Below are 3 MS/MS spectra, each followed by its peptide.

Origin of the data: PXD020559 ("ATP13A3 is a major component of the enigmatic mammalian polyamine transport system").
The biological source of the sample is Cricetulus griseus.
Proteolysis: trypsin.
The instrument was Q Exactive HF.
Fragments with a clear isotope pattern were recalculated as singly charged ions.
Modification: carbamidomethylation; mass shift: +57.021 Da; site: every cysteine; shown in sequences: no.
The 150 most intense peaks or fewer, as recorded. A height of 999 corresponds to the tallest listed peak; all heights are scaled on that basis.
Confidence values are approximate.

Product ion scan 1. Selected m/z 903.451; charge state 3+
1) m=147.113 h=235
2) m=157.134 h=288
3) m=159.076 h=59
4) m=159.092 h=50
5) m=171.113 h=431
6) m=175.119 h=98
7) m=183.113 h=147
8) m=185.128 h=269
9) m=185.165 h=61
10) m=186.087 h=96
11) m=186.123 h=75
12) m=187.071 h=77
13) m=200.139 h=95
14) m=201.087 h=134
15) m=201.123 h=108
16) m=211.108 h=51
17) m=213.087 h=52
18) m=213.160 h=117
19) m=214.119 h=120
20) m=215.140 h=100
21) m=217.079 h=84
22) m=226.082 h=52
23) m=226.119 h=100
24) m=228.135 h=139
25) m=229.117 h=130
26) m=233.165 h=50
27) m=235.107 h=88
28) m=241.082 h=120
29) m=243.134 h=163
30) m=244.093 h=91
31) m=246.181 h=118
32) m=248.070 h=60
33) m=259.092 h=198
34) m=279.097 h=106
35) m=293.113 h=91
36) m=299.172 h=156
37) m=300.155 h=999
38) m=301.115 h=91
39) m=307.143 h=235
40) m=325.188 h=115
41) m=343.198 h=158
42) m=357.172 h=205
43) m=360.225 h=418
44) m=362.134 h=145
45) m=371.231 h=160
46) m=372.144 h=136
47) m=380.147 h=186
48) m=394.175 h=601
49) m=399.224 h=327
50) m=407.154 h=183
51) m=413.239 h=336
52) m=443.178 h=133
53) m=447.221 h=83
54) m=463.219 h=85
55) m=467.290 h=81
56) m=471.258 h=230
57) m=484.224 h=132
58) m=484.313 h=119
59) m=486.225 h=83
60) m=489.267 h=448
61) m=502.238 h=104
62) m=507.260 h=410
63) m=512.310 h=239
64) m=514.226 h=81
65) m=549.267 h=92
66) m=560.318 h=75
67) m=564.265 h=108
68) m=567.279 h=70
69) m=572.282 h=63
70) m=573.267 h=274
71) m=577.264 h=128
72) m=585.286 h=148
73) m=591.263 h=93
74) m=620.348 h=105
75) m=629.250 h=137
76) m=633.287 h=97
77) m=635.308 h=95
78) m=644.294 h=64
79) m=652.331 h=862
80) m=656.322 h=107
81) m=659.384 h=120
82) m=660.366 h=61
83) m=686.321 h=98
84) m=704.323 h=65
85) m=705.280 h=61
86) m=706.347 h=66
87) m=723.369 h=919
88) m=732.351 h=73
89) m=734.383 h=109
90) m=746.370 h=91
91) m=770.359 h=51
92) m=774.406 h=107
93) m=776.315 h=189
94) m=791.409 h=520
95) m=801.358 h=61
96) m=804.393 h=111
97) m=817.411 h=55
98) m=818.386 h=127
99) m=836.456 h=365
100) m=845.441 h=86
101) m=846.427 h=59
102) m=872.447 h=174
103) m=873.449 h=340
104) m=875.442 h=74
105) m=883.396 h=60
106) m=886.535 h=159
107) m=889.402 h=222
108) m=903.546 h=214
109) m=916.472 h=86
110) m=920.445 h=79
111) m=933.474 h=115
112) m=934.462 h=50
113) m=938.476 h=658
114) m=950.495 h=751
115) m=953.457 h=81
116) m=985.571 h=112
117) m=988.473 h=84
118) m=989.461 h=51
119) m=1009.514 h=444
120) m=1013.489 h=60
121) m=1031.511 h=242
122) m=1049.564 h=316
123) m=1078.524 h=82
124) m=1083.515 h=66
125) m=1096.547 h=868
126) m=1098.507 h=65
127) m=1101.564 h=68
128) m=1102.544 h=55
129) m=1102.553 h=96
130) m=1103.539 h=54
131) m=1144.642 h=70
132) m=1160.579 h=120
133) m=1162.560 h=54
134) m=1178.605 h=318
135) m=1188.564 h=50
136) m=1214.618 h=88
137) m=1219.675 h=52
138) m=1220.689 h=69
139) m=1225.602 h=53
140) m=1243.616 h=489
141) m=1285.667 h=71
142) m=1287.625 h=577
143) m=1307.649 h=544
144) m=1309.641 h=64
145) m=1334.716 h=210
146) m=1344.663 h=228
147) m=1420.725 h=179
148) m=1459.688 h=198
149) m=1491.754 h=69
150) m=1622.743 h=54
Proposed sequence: VAEVLFDAADANAIEEVNLAYENVK as its M+1 isotope
Confidence in the match: 90%
Elemental formula: C120H187N29O42
Calculated mass: 2706.3388 Da
Matched intensity: 51%
Bonds covered: 22 of 24
Observed mass: 2707.331 Da (M+1 peak)
Fragment ions: 147.113: y1, 246.181: y2, 360.225: y3, 489.267: y4, 652.331: y5, 723.369: y6, 836.456: y7, 950.495: y8, 1049.564: y9, 1178.605: y10, 1307.649: y11, 1420.725: y12, 171.113: b2, 300.155: b3, 399.224: b4, 512.310: b5, 659.384: b6, 774.406: b7, 845.441: b8, 916.472: b9, 1031.511: b10, 1102.553: b11, 1287.625: b13, 343.198: y3-NH3, 471.258: y4-H2O, 635.308: y5-NH3, 706.347: y6-NH3, 933.474: y8-NH3, 1013.489: b10-H2O, 371.231: a4, 484.313: a5, 157.134: internal AI-CO, 159.076: internal DA-CO, 185.128: internal AI, 185.165: internal VL-CO, 186.087: internal AN, 186.123: internal VN-CO, 187.071: internal DA, 200.139: internal NL-CO, 201.087: internal AE, 201.123: internal EV-CO, 211.108: internal EV-H2O, 213.160: internal VL, 214.119: internal VN, 215.140: internal IE-CO, 226.082: internal EN-H2O, 228.135: internal NL, 229.117: internal EV, 235.107: internal AY, 241.082: internal EE-H2O, 243.134: internal IE, 244.093: internal EN, 259.092: internal EE, 293.113: internal YE, 299.172: internal NAI, 301.115: internal DAN, 407.154: internal YEN, 413.239: internal AEVL, 447.221: internal LFDA

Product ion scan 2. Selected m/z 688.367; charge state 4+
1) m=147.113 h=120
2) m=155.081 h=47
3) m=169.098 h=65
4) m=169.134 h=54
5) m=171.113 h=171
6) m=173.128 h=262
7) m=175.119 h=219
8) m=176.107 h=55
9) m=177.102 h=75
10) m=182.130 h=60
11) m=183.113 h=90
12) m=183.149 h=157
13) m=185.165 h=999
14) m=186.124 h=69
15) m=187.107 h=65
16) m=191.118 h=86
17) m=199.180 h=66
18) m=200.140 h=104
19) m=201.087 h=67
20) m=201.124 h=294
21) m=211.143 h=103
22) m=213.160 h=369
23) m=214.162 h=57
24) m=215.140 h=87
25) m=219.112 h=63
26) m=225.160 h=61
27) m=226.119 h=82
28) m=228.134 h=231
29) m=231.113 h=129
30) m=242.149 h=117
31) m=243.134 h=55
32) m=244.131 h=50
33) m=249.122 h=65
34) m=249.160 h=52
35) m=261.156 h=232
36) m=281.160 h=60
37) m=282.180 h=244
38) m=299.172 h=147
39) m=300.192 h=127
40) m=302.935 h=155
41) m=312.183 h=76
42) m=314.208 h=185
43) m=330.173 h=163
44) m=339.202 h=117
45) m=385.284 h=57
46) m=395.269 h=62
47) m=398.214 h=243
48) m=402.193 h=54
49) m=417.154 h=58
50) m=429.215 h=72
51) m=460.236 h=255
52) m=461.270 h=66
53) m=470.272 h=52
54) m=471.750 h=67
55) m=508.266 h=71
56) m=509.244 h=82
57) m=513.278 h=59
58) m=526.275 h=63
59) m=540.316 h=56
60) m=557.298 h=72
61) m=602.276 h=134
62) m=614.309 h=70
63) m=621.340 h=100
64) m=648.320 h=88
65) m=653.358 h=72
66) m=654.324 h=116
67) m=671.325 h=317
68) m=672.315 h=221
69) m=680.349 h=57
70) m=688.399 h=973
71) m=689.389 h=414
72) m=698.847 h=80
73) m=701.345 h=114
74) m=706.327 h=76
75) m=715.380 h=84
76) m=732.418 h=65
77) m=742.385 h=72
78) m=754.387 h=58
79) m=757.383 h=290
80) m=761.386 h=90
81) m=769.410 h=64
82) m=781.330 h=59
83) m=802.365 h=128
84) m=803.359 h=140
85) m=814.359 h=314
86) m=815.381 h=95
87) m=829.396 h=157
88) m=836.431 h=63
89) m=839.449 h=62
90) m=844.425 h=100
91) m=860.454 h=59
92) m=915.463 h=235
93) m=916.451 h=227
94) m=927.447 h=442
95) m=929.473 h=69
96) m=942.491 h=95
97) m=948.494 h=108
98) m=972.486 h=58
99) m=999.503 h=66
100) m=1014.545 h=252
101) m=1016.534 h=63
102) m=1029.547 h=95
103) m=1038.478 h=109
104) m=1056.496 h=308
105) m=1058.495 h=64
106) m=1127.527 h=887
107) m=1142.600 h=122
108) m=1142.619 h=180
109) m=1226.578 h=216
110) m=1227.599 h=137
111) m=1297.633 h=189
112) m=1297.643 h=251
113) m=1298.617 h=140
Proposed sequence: IVSLLSGKEEAVQVAVAELCQQHNK
Confidence in the match: 99%
Elemental formula: C118H200N34O39S
Calculated mass: 2749.4433 Da
Matched intensity: 36%
Bonds covered: 14 of 24
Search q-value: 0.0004
Observed mass: 2749.439 Da
Fragment ions: 147.113: y1, 261.156: y2, 398.214: y3, 526.275: y4, 654.324: y5, 814.359: y6, 927.447: y7, 1056.496: y8, 1127.527: y9, 1226.578: y10, 1297.633: y11, 698.847: y12++, 213.160: b2, 300.192: b3, 244.131: y2-NH3, 508.266: y4-H2O, 509.244: y4-NH3, 1038.478: y8-H2O, 282.180: b3-H2O, 395.269: b4-H2O, 185.165: a2, 242.149: internal AVA, 299.172: internal AVQ, 314.208: internal SLL, 417.154: internal CQQ, 214.162: b2 isotope

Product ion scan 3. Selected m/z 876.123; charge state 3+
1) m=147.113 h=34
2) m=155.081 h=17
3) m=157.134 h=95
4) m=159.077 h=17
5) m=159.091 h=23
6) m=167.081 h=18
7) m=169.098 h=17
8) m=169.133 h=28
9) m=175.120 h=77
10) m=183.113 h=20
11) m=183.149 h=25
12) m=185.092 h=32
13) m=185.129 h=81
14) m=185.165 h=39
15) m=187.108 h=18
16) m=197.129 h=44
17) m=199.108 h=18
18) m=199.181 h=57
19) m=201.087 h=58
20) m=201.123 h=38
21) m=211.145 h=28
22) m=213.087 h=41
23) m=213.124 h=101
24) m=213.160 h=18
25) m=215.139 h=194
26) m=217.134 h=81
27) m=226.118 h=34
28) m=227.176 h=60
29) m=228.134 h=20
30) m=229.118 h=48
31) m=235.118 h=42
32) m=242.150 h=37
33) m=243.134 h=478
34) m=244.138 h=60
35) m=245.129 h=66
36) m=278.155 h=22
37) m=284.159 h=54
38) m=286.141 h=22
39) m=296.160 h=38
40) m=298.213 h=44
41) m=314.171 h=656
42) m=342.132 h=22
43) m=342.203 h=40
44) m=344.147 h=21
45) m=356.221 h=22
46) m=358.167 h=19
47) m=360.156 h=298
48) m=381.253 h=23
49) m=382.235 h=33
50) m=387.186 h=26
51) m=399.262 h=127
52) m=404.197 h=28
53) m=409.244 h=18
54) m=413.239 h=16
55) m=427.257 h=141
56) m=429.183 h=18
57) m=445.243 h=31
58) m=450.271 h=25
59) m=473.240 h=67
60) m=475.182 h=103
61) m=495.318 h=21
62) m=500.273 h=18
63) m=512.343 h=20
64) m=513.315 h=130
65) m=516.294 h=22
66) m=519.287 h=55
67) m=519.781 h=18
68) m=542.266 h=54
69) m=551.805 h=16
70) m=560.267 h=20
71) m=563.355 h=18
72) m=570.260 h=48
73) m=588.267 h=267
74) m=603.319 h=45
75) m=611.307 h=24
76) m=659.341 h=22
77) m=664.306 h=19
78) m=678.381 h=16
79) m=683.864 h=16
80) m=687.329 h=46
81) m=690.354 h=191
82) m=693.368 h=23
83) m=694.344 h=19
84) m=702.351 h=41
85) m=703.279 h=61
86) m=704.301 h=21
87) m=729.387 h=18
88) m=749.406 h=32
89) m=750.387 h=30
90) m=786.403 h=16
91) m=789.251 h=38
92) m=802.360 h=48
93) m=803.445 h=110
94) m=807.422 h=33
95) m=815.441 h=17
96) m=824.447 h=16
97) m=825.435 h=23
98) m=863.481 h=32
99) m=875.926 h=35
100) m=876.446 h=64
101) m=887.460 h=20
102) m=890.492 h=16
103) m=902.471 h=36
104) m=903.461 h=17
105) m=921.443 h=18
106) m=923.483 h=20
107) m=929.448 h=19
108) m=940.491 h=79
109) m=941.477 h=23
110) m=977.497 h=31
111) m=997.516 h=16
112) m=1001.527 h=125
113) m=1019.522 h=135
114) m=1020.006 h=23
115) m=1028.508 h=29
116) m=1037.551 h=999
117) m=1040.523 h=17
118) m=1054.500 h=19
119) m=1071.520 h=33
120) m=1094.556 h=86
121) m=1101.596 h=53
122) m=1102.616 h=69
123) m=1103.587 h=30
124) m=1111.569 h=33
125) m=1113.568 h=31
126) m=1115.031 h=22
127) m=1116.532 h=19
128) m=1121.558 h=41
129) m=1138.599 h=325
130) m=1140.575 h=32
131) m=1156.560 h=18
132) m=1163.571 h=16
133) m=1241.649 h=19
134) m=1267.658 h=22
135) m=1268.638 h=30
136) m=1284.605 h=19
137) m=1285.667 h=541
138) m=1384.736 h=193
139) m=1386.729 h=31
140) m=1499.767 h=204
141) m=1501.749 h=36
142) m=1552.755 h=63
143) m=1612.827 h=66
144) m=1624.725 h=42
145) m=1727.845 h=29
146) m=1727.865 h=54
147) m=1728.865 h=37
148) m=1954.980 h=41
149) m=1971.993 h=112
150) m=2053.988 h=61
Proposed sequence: LEALIDPFDLDVFTPHLSSNLNR
Confidence in the match: 99%
Elemental formula: C119H184N30O37
Calculated mass: 2625.3439 Da
Matched intensity: 69%
Bonds covered: 17 of 22
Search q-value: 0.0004
Observed mass: 2625.347 Da
Fragment ions: 175.120: y1, 516.294: y4, 603.319: y5, 690.354: y6, 803.445: y7, 940.491: y8, 1037.551: y9, 519.287: y9++, 1138.599: y10, 1285.667: y11, 1384.736: y12, 1499.767: y13, 750.387: y13++, 1612.827: y14, 1727.865: y15, 1971.993: y17, 243.134: b2, 314.171: b3, 427.257: b4, 786.403: y7-NH3, 923.483: y8-NH3, 1121.558: y10-NH3, 1267.658: y11-H2O, 1268.638: y11-NH3, 683.864: y12-H2O++, 929.448: y16-NH3++, 1954.980: y17-NH3, 977.497: y17-H2O++, 296.160: b3-H2O, 409.244: b4-H2O, 903.461: b16-H2O++, 215.139: a2, 399.262: a4, 157.134: internal AL-CO, 183.113: internal LS-H2O, 185.092: internal DP-CO, 185.129: internal AL, 199.108: internal TP, 199.181: internal LI-CO, 201.087: internal EA, 201.123: internal LS, 213.087: internal DP, 217.134: internal PF-CO, 227.176: internal LI, 228.134: internal NL, 229.118: internal ID, 235.118: internal PH, 245.129: internal PF, 298.213: internal ALI, 342.203: internal LID, 344.147: internal DLD, 360.156: internal DPF, 413.239: internal ALID, 445.243: internal VFTP, 473.240: internal IDPF, 475.182: internal DPFD, 588.267: internal PFDLD, 244.138: b2 isotope, 1728.865: y15 isotope